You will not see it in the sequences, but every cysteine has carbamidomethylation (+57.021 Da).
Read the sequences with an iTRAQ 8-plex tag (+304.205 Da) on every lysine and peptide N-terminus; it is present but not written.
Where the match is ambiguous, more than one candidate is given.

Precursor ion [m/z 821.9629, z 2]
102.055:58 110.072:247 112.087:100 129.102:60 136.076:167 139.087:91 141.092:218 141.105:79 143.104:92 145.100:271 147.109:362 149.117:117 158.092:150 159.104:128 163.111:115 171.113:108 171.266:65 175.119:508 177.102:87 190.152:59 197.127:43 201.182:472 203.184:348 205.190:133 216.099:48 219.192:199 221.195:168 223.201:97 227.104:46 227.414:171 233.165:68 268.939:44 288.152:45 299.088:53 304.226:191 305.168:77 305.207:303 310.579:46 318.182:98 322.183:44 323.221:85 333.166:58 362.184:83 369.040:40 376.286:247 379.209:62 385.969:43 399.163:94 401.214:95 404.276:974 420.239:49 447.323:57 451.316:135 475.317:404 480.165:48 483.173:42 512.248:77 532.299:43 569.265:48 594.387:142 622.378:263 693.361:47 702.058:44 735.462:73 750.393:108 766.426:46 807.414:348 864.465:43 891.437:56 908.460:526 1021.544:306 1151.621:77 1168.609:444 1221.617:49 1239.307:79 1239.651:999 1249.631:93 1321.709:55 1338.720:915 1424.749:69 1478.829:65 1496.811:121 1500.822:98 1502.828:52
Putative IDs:
1. VAFITGGGSGIGFR (confidence 99%)
Modifications: only the fixed ones
Molecular formula: C68[13C]7H119N20[15N]O20
Monoisotopic mass: 1641.9145 Da
Precursor error: -2.0 ppm
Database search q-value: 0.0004
Protein's organism: Capra hircus
Measured neutral mass: 1641.911 Da
Order not fixed by the main ion series: G8-G10
Peaks accounted for: R-NH3 immonium (112.09); y1-NH3 (158.09); internal-GI (171.11); y1 (175.12); internal-TGG (216.10); internal-IGF (318.18); y2 (322.18); y3-NH3 (362.18); a1 (376.29); y3 (379.21); b1 (404.28); a2 (447.32); b2 (475.32); a3 (594.39); b3 (622.38); y7 (693.36); b4 (735.46); y8 (750.39); y9 (807.41); y10-NH3 (891.44); y10 (908.46); y11 (1021.54); b10 (1151.62); y12 (1168.61); y13-H2O (1221.62); y13 (1239.65)

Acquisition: Species of origin: Capra hircus. Recorded for this sample: strain: Anhui white goat; material: ovary; itraq mix: prepubertal and pubertal ovaries. Cleavage enzyme: trypsin. Analysis was carried out on Q Exactive HF.